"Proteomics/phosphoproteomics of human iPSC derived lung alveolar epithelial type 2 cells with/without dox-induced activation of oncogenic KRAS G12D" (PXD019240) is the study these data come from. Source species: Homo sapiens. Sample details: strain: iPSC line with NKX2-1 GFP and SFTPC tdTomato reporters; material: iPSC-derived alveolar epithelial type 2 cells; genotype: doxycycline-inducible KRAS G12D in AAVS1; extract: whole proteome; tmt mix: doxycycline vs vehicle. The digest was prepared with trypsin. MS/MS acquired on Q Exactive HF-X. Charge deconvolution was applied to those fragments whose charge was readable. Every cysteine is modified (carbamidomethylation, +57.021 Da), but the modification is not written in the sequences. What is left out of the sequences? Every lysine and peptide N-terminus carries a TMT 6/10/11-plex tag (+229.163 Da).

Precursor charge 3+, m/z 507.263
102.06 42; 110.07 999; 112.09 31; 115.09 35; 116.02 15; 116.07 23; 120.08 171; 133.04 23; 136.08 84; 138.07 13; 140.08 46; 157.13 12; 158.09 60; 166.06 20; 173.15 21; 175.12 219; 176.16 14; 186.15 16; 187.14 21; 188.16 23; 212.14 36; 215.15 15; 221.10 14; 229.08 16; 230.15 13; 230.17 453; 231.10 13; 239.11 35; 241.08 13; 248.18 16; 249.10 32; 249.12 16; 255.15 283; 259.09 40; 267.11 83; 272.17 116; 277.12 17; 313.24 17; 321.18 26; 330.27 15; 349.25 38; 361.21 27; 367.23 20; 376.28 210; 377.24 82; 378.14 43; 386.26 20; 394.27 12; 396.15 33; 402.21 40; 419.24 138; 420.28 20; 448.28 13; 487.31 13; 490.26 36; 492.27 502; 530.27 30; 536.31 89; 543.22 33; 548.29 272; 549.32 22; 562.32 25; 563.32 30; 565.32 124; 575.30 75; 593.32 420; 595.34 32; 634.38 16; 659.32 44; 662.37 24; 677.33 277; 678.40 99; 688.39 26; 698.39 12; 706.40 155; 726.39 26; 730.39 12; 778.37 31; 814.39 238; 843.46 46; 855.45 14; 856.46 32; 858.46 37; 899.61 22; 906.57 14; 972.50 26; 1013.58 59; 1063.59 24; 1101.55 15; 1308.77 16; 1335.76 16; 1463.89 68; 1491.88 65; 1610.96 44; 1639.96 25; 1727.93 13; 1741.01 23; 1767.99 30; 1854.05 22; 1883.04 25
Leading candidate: FDTIHEEFPR (prob. 99%)
PTMs: only the fixed ones
Chemical formula: C67[13C]4H103N16[15N]O20
Monoisotopic mass: 1518.7670 Da
Bonds covered: 9 of 9
Protein: Cadherin EGF LAG seven-pass G-type receptor 1 (CELSR1, Q9NYQ6)
Position in protein: 2266-2275
Measured neutral mass: 1518.767 Da
Residues whose order the peaks leave open: none
Labelled peaks: 175.12 is y1, 272.17 is y2, 419.24 is y3, 548.29 is y4, 677.33 is y5, 814.39 is y6, 377.24 is b1, 492.27 is b2, 593.32 is b3, 706.40 is b4, 843.46 is b5, 972.50 is b6, 1101.55 is b7, 158.09 is y1-NH3, 255.15 is y2-NH3, 402.21 is y3-NH3, 530.27 is y4-H2O, 659.32 is y5-H2O, 575.30 is b3-H2O, 688.39 is b4-H2O, 349.25 is a1, 565.32 is a3, 678.40 is a4, 231.10 is int. EE-CO, 239.11 is int. HE-CO, 241.08 is int. EE-H2O, 249.10 is int. HE-H2O, 249.12 is int. EF-CO, 259.09 is int. EE, 267.11 is int. HE, 277.12 is int. EF, 378.14 is int. HEE-H2O, 396.15 is int. HEE, 543.22 is int. HEEF, 102.06 is immonium E, 110.07 is immonium H, 112.09 is immonium R-NH3, 120.08 is immonium F, 230.17 is tag ion